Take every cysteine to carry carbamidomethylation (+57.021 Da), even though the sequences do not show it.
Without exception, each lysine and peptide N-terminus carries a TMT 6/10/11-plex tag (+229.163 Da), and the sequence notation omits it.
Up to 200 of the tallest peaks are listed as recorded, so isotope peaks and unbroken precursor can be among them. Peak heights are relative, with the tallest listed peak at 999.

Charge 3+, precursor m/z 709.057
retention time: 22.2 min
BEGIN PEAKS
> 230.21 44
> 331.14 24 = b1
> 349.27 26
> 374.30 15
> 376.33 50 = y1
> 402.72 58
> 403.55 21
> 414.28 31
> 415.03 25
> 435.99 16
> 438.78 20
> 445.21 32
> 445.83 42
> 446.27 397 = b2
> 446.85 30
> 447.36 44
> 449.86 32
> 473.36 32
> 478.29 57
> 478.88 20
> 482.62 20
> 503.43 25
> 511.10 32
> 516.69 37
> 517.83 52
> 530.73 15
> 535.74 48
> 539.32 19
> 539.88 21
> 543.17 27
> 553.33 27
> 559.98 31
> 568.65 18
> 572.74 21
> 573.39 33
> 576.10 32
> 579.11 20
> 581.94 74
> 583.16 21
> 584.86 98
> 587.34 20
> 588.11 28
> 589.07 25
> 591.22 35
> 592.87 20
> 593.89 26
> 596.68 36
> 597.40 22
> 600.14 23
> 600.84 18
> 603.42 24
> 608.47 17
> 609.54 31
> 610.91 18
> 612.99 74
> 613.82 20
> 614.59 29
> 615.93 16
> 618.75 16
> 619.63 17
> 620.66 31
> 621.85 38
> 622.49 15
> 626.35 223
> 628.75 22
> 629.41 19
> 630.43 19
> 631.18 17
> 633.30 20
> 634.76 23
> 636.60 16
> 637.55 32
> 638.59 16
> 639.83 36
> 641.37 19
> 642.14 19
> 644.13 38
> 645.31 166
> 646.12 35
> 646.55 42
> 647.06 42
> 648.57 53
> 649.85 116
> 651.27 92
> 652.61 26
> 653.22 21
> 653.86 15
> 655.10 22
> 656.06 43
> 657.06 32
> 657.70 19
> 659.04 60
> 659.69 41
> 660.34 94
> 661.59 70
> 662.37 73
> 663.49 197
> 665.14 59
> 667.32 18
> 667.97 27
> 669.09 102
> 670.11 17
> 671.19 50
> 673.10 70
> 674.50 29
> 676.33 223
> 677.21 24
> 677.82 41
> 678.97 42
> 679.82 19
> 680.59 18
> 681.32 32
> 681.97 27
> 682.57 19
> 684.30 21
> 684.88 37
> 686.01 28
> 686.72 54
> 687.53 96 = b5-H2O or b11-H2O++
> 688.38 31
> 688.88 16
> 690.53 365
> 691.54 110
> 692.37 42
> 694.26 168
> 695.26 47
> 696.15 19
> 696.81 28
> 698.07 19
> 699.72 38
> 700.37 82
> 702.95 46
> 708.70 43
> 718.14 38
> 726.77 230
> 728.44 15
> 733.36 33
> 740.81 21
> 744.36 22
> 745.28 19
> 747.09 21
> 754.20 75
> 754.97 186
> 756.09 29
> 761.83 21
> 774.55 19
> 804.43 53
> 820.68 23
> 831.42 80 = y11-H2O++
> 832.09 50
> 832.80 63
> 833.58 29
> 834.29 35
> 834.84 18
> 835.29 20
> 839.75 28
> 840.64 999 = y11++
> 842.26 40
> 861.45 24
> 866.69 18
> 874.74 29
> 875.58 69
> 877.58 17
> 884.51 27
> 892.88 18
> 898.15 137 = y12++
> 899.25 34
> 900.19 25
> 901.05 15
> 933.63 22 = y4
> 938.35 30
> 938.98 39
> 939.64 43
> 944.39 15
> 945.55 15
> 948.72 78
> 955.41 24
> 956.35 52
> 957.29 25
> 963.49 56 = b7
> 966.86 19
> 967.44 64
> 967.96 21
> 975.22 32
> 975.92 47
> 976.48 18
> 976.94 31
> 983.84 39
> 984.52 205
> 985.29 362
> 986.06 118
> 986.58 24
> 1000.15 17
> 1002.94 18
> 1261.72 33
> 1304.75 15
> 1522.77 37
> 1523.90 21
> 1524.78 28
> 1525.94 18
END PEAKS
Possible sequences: {"TN[Deamidated]GTTEEQTEAKK": "good, 95%"}
Molecular formula: C81[13C]12H156N19[15N]3O33 | Theoretical neutral mass: 2124.1519 Da | Intensity explained: 18% | Bond coverage: 5 of 12 | From protein: Cell growth-regulating nucleolar protein (Lyar, Q08288) | Protein positions: 171-183 | Measured neutral mass: 2124.149 Da | Residues whose order the peaks leave open: G3-E7, Q8-T9, E10-K12

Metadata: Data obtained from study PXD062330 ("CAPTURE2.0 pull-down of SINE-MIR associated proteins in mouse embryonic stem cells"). The specimen is from Mus musculus. Conditions of this sample: strain: embryonic stem cells; material: cells; extract: CAPTURE2.0 biotin pull-down (biotinylated dCas9 with MIR-targeting sgRNAs). The digest was prepared with trypsin. Fragmentation by CID; spectra measured on Orbitrap Eclipse. MS2 resolution: low (0.5 m/z tolerance).